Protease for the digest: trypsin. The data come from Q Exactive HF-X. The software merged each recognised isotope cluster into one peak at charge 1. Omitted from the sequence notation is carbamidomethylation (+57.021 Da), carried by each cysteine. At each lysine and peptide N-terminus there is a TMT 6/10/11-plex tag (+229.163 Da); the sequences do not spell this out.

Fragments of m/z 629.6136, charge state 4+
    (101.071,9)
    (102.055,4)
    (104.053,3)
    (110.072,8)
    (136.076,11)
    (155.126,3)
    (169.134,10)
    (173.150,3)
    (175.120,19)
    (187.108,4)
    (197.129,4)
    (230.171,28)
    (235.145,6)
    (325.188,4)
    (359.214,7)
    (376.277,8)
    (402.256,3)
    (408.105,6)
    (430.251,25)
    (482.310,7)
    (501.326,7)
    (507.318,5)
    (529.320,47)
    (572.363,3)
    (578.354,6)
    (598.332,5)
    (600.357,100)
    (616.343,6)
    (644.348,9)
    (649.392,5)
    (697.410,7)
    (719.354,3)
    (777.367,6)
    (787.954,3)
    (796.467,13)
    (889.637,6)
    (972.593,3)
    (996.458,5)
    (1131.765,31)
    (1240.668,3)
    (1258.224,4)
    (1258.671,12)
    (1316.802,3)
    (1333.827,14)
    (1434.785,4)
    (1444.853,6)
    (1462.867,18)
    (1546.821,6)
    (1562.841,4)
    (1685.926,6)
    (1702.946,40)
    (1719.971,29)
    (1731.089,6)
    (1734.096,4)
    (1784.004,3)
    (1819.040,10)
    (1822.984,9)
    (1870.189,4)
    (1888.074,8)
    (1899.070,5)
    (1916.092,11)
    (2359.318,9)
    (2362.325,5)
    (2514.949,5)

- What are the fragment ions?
  101.071 imm. Q, 102.055 imm. E, 169.134 int. PV-CO, 175.120 y1, 197.129 int. PV, 230.171 cleaved tag, 325.188 int. PVQ, 359.214 b1, 402.256 a2, 430.251 b2, 501.326 a3, 529.320 b3, 572.363 a4, 600.357 b4, 697.410 b5, 889.637 y3, 1131.765 y5, 1258.224 p++, 1316.802 y7-NH3, 1333.827 y7, 1444.853 y8-H2O, 1462.867 y8, 1702.946 y10-NH3, 1719.971 y10, 1819.040 y11, 1899.070 y12-NH3, 1916.092 y12

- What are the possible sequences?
  1) EAVAPVQEESDLEKKR | 99%

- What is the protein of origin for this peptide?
  Cytoplasmic dynein 1 intermediate chain 2 (DYNC1I2, Q13409), residues 42 to 57.